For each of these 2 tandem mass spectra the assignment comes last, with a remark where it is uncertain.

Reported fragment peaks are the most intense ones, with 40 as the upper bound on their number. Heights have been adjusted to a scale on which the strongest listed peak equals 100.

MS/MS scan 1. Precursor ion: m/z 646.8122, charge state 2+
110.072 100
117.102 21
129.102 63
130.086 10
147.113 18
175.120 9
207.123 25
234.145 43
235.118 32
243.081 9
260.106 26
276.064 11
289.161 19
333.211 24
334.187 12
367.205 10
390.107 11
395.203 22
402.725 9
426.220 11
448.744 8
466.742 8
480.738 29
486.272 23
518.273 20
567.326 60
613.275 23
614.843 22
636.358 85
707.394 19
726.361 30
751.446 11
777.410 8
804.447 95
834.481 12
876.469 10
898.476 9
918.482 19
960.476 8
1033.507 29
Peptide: VC(+57.02)DNPAPLHGGR
Reliability: 75%
Not ruled out: none of these (25%)
Matched peaks: imm. H = 110.072 | y1 = 175.120 | b2 = 260.106 | int. C(+57.02)D = 276.064 | y3 = 289.161 | int. C(+57.02)DN = 390.107 | y8^2+ = 402.725 | y4 = 426.220 | y6 = 636.358 | y7 = 707.394 | y8 = 804.447 | y9 = 918.482 | y10 = 1033.507

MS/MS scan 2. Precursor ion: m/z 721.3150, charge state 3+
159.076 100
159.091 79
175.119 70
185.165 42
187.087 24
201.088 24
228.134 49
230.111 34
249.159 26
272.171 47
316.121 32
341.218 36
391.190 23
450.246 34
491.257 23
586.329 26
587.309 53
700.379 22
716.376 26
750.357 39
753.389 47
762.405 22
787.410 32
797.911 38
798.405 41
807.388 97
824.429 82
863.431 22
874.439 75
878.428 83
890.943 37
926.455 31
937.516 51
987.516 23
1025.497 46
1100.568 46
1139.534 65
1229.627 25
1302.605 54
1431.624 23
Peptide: TGAEDAWEYNFAGYHFQR
Reliability: 75%
Not ruled out: none of these (25%)
Matched peaks: b2 = 159.076 | imm. W = 159.091 | y1 = 175.119 | int. AE = 201.088 | b3 = 230.111 | y3 = 450.246 | y4 = 587.309 | y5 = 750.357 | y6 = 807.388 | y7 = 878.428 | y8 = 1025.497 | y9 = 1139.534 | y10 = 1302.605 | y11 = 1431.624

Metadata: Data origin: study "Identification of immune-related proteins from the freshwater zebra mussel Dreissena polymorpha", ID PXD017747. Sample species: Dreissena polymorpha. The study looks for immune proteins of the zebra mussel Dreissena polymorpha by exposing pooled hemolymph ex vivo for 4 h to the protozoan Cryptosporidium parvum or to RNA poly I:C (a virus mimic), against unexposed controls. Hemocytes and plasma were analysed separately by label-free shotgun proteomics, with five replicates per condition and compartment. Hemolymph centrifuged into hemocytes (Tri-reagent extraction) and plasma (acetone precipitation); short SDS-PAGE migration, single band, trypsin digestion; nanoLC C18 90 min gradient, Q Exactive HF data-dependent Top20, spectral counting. Enzymatic digestion was performed using trypsin. Instrument for these spectra: Q Exactive HF.